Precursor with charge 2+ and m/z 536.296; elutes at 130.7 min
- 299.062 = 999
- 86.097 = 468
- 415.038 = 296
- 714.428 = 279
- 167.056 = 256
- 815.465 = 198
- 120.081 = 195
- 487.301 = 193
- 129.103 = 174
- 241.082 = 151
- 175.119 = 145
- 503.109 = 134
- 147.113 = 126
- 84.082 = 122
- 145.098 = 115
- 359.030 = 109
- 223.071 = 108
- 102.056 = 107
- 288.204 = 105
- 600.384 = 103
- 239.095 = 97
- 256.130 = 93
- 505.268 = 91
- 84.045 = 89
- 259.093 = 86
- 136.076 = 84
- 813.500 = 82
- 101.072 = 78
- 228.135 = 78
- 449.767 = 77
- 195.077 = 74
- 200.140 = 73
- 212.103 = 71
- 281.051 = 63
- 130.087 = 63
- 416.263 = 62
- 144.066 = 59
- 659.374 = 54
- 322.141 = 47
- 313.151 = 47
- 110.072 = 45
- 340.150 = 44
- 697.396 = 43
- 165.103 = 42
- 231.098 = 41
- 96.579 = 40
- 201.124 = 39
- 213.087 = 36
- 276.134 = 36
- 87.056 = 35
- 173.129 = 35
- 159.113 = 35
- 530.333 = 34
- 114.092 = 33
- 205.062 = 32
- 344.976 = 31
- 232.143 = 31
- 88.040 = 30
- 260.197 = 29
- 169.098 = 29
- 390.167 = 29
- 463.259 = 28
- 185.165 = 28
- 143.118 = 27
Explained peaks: y1+ (175.119), y2+ (288.204), y3+ (416.263), y4+ (487.301), y5+ (600.384), y6+ (714.428), y7+ (813.500), b2+ (259.093), y6-NH3+ (697.396), b2-H2O+ (241.082), b3-H2O+ (340.150), a1+ (144.066), a2+ (231.098), immonium E-H2O (84.045), immonium L/I (86.097), immonium N (87.056), immonium Q (101.072), immonium E (102.056)
First choice: [Acetyl]-ESVNLAQIR
Estimated confidence: leaning
Precursor neutral mass: 1070.577 Da

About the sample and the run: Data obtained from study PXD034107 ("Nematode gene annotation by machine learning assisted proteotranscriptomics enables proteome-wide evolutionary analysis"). Material from Caenorhabditis elegans was analysed. Sample conditions: fraction: gel slice 7. Digestion protease: trypsin. The instrument in this experiment was Q Exactive; ions were fragmented by HCD.